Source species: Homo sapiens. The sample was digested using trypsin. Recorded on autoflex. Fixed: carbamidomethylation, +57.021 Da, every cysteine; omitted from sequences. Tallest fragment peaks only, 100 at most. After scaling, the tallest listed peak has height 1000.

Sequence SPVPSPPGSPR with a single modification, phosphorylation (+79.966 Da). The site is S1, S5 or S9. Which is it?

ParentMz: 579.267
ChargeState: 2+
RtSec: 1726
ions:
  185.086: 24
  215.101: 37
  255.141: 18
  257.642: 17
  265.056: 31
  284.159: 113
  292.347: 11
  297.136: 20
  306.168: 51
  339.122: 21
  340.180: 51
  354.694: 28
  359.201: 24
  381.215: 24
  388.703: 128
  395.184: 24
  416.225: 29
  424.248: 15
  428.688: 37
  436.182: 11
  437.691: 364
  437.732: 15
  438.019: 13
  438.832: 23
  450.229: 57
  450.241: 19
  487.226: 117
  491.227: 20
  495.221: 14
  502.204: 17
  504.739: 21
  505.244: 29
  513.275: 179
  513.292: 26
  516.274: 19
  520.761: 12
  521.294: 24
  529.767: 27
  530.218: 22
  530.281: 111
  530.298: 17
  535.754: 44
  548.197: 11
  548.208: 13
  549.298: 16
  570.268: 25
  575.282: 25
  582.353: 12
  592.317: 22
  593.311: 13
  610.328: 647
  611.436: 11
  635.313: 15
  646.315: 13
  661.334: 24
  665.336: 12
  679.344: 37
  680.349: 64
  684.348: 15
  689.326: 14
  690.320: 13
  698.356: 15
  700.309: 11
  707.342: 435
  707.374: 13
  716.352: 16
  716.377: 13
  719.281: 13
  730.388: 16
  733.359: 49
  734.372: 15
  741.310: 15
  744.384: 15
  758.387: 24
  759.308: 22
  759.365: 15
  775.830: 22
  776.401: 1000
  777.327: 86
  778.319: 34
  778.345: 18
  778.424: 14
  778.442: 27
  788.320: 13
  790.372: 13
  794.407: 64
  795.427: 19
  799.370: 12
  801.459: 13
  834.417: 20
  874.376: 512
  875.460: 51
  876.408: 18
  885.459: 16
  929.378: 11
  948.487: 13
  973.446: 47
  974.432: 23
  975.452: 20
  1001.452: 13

Fits S5, not S1: y8^2 at 437.691, y9^2 at 487.226 and y8 at 874.376. It is S5, and not S9, that fits y4 at 416.225, y5 at 513.275 and y6 at 610.328. Result: site S5, SPVPS[+79.9663]PPGSPR.

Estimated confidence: 0.99
Peak annotations: y2-NH3 (255.141) | int(PS[+79.9663]) (265.056) | b3 (284.159) | y7-H3PO4^2 (340.180) | y3 (359.201) | b4 (381.215) | y8-H3PO4^2 (388.703) | y4 (416.225) | y8-H2O^2 (428.688) | y8^2 (437.691) | b5-H3PO4 (450.229) | y9^2 (487.226) | y5 (513.275) | prec-H3PO4^2 (530.281) | y10^2 (535.754) | b5 (548.208) | prec-H2O^2 (570.268) | y6-H2O (592.317) | y6 (610.328) | y7-H3PO4 (679.344) | y7-H2O (759.308) | y8-H3PO4 (776.401) | y7 (777.327) | y8 (874.376) | y9 (973.446)